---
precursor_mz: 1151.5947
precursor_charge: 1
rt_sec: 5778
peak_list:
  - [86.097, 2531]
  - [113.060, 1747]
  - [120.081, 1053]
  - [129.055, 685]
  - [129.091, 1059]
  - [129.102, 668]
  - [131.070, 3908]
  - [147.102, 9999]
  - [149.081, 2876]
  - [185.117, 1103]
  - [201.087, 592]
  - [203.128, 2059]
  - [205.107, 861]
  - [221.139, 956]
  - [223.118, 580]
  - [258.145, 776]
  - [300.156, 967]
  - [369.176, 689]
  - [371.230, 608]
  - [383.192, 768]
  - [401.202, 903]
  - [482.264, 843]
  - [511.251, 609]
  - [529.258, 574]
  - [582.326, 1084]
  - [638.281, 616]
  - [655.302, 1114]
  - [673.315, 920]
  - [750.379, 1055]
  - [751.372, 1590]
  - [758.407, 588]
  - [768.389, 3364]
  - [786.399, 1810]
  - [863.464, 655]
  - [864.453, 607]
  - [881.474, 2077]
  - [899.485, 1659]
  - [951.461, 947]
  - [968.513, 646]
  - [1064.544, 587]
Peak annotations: 768.389 [b8-H2O], 86.097 [imm. L/I], 881.474 [b9-H2O], 786.399 [b8], 899.485 [b9], 655.302 [b7-H2O], 120.081 [imm. F], 300.156 [b3], 673.315 [b7], 401.202 [b4], 258.145 [int. GSL], 968.513 [b10-H2O], 511.251 [b5-H2O], 371.230 [int. GSLL], 758.407 [a8], 529.258 [b5]
Interpretation: GELTQGSLLSF, almost certain, 99%
Formula: C51H82N12O18
Theoretical neutral mass: 1150.5870 Da
Precursor error: +0.4 ppm
Matched intensity: 36%
Cleavages seen: 6 of 10
Protein match: Antigen peptide transporter 2 (TAP2, Q03519)
Protein's organism: Homo sapiens
Neutral mass: 1150.587 Da
Residues whose order the peaks leave open: G1-L3, G6-S7, S10-F11

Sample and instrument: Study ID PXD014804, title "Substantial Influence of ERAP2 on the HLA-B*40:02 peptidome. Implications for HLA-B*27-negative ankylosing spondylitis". The sample material stems from Homo sapiens. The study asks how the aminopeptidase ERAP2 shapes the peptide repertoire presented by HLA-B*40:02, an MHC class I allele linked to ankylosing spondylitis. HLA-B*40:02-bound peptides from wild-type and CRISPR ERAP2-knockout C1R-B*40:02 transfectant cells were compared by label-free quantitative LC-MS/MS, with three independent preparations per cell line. Sample details: strain: HMy2.C1R transfected with HLA-B*40:02; material: B lymphoblastoid cells; extract: HLA class I-bound peptides (W6/32 immunoaffinity, acid elution). Keep in mind that nobody digested this sample with a protease before measuring it. These are HCD spectra acquired on Q Exactive.